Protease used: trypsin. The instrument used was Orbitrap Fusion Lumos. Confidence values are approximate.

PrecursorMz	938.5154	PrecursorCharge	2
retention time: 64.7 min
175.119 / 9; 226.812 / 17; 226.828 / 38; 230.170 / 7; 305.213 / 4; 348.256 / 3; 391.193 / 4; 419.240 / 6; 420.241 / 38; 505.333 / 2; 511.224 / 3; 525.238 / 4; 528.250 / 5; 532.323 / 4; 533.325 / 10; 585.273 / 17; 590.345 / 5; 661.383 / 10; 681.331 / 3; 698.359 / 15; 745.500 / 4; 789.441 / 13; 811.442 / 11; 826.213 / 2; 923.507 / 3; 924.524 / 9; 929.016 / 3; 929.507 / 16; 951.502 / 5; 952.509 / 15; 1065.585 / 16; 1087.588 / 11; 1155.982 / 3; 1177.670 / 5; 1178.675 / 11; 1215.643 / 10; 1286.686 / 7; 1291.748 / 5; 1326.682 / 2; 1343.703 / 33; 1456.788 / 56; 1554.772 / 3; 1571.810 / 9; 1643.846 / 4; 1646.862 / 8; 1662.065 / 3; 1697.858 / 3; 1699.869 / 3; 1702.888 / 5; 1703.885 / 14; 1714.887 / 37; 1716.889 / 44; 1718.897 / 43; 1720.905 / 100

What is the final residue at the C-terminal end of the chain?
R, arginine.

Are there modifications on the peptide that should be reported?
Yes. Mods: a TMTpro tag on the N-terminus.

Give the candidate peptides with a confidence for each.
- (+304.21)-DIGAQYIIIGHSER [confident]

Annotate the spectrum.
{"y1": 175.12, "tag ion": 305.21, "y3": 391.19, "b1": 420.24, "a2": 505.33, "y4-NH3": 511.22, "y4": 528.25, "b2": 533.33, "y5": 585.27, "b3": 590.35, "b4": 661.38, "y6-NH3": 681.33, "y6": 698.36, "b5": 789.44, "y7": 811.44, "y8": 924.52, "precursor-H2O^2+": 929.51, "b6": 952.51, "b7": 1065.59, "y9": 1087.59, "b8": 1178.68, "y10": 1215.64, "y11": 1286.69, "b9": 1291.75, "y12-NH3": 1326.68, "y12": 1343.70, "y13": 1456.79}

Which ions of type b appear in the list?
b1, b2, b3, b4, b5, b6, b7, b8 and b9.

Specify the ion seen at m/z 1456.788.
Assignment for m/z 1456.788: y13, i.e. the last 13 residues (IGAQYIIIGHSER), charge 1+.